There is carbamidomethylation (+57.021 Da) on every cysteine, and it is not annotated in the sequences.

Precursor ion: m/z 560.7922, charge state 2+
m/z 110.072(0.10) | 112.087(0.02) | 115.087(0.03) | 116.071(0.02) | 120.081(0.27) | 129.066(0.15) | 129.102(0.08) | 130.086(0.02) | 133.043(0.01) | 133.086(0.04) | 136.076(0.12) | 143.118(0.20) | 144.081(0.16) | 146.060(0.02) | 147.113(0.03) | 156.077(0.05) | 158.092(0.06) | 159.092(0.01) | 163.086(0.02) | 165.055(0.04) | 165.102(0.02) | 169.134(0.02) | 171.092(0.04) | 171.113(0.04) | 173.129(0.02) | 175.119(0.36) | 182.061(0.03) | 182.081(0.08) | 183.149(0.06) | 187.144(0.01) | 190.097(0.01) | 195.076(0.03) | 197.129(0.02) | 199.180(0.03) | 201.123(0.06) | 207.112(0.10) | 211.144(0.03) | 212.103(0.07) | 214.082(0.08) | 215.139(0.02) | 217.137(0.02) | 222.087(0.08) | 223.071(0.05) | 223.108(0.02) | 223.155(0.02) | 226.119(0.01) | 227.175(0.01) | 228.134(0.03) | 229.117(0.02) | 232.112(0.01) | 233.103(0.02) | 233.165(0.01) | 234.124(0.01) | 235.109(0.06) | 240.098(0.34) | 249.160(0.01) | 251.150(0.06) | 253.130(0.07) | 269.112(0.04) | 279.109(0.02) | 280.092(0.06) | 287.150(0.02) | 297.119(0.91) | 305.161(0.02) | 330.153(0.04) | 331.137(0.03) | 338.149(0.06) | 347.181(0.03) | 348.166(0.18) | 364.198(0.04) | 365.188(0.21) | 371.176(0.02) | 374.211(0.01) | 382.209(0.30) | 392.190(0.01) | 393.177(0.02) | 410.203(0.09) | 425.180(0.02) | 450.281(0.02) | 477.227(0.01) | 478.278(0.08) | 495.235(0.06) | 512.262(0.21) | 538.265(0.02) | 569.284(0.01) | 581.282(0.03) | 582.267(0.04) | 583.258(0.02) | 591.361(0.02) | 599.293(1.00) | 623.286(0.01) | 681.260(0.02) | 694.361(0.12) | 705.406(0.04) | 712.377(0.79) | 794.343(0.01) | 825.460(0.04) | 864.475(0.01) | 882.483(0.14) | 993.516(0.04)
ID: HLNIINFSY
Conf.: probable
Modified residues: none
Monoisotopic mass: 1119.5713 Da
Precursor error: -1.3 ppm
Measured neutral mass: 1119.570 Da
Termini: one end was not made by the enzyme
Ion assignments: immonium F = 120.081; b3 = 365.188; b3-NH3 = 348.166; immonium Y = 136.076; immonium H = 110.072; b4 = 478.278; y1 = 182.081; b2 = 251.150; y2 = 269.112; b6 = 705.406; b3-H2O = 347.181; a2 = 223.155; a4 = 450.281; b5 = 591.361

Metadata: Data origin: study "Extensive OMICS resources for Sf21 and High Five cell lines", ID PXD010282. Species in the dataset: Spodoptera frugiperda and Trichoplusia ni. Experimental condition: strain: Sf21; material: cells; extract: tryptic peptides, high pH reversed-phase prefractionated; method: MaxQuant Andromeda peak list, HCD FTMS. Digestion: trypsin. Fragment peaks have been charge-reduced to 1+ wherever their charge could be determined.